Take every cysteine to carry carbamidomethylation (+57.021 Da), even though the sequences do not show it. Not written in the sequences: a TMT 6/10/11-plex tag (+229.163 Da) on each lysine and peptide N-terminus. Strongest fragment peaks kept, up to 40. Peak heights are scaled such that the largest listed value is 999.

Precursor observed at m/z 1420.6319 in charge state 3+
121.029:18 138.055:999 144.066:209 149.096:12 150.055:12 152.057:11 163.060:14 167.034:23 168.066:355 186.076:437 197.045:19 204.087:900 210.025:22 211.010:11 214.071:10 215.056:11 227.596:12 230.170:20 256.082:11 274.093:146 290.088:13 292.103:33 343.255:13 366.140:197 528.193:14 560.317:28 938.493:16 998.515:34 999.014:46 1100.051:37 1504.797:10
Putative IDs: none found
Precursor neutral mass: 4258.874 Da

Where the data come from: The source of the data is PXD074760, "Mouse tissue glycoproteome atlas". Biological source: Mus musculus. Conditions of this sample: strain: C57BL/6N; material: small intestine; extract: glycopeptide enriched (ZIC-HILIC); sex: 5 male and 5 female mice plus pooled reference in one TMT set. Protease used: trypsin. Spectra from Orbitrap Exploris 240, fragmentation method HCD.